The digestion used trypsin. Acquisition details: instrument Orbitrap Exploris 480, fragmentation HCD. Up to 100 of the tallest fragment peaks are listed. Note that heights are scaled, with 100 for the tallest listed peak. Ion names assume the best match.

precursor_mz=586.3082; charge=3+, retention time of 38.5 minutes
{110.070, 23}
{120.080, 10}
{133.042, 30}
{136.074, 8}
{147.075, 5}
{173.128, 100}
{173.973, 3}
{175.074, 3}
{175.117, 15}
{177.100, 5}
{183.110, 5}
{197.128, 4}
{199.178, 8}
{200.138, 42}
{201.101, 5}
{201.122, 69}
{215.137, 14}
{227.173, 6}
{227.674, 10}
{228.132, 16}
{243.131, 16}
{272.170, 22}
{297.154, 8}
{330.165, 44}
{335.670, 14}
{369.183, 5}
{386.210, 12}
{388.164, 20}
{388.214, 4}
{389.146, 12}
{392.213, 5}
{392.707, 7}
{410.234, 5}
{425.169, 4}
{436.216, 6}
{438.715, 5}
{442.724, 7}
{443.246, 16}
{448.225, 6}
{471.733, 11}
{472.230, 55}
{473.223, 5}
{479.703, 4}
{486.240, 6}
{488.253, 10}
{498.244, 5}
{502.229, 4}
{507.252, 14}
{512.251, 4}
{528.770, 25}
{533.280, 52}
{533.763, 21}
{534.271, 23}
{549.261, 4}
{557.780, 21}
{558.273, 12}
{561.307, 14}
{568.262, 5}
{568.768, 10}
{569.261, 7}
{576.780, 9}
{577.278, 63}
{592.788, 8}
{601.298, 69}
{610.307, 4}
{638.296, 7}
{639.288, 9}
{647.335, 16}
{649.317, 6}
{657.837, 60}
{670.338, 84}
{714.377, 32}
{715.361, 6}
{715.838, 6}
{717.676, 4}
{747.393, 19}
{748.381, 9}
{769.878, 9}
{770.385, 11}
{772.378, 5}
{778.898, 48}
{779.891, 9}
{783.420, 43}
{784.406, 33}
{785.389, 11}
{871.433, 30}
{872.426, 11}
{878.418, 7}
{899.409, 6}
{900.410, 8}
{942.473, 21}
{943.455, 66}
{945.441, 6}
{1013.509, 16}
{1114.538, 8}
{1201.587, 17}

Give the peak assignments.
110.070 → imm(H)
173.128 → a2
175.117 → y1
183.110 → b2-H2O
199.178 → internal-II-CO
201.122 → b2
215.137 → internal-LE-CO
227.173 → internal-II
243.131 → internal-LE
330.165 → b3
392.707 → y7++
436.216 → y8++
443.246 → b4
471.733 → y9++
498.244 → y10-H2O++
507.252 → y10++
549.261 → y11-NH3++
557.780 → y11++
592.788 → y12-NH3++
601.298 → y12++
647.335 → y6
649.317 → y13-NH3++
657.837 → y13++
714.377 → y14++
770.385 → y15-NH3++
778.898 → y15++
784.406 → y7
871.433 → y8
942.473 → y9
1013.509 → y10
1114.538 → y11
1201.587 → y12

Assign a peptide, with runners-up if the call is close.
- SLEIISTAASHSNSAIR (0.99)

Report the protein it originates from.
FYVE, RhoGEF and PH domain-containing protein 4 (FGD4, Q96M96), residues 379 to 395.

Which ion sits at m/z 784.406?
The peak at m/z 784.406 is y7: the last 7 residues (HSNSAIR), charge 1+.

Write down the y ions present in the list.
y1, y6, y7, y8, y9, y10, y11, y12, y13, y14 and y15.

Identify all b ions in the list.
b2, b3 and b4.